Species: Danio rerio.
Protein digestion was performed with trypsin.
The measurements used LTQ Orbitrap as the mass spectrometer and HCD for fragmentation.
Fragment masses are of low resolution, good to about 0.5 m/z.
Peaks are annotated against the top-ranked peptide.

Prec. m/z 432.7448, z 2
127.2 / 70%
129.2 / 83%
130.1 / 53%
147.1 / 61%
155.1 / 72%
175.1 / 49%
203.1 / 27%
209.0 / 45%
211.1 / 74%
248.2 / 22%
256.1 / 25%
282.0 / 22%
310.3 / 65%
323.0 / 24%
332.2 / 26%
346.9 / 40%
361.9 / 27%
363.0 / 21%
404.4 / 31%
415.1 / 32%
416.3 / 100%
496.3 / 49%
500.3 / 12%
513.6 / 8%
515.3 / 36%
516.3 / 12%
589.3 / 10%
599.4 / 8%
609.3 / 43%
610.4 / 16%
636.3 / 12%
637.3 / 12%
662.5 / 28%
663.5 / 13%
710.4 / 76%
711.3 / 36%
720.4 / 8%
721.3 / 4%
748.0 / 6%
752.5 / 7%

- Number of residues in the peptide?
  A total of 8 residues.

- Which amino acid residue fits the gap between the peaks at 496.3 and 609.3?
  The spacing of 113.0 matches leucine or isoleucine (L/I), whose residue mass is 113.1.

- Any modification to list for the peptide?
  Negative.

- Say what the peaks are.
  127.2 [a2], 129.2 [y1-H2O], 147.1 [y1], 155.1 [b2], 256.1 [b3], 310.3 [y2], 404.4 [y7 2+], 496.3 [y4], 609.3 [y5], 610.4 [y5 13C], 710.4 [y6], 711.3 [y6 13C]

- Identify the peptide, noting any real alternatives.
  {"GPTLSVYK": "very high, 99%"}

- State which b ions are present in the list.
  b2 and b3.